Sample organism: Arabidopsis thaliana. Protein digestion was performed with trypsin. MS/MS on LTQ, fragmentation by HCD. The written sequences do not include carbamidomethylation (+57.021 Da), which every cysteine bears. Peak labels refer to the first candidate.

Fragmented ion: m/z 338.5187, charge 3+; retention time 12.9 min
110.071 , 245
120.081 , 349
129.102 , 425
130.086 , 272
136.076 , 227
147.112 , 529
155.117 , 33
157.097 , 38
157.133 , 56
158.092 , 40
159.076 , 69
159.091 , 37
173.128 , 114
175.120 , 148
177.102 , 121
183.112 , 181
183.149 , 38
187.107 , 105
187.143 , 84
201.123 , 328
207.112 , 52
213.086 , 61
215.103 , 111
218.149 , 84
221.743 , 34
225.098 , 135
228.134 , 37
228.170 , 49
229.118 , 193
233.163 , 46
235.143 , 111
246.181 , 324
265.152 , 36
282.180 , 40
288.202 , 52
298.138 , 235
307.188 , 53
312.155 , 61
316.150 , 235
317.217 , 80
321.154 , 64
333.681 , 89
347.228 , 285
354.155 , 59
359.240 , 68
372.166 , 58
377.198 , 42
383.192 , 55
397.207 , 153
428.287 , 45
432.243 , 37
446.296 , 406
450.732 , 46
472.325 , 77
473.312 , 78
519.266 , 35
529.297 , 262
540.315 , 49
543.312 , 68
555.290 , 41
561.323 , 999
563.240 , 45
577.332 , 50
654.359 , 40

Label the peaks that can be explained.
147.112 -> y1 +K, 218.149 -> y2 +A, 317.217 -> y3 +V, 432.243 -> y4 +D, 529.297 -> y5 +P, 265.152 -> y5²⁺, 333.681 -> y6²⁺ +H, 377.198 -> y7²⁺ +S, 450.732 -> y8²⁺ +F, 129.102 -> y1-H2O, 130.086 -> y1-NH3, 201.123 -> y2-NH3, 233.163 -> a2, 312.155 -> internal PDV, 354.155 -> internal FSH-H2O, 372.166 -> internal FSH, 383.192 -> internal PDVA, 110.071 -> imm. H, 120.081 -> imm. F

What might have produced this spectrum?
- IFSHPDVAK [firm, 99%]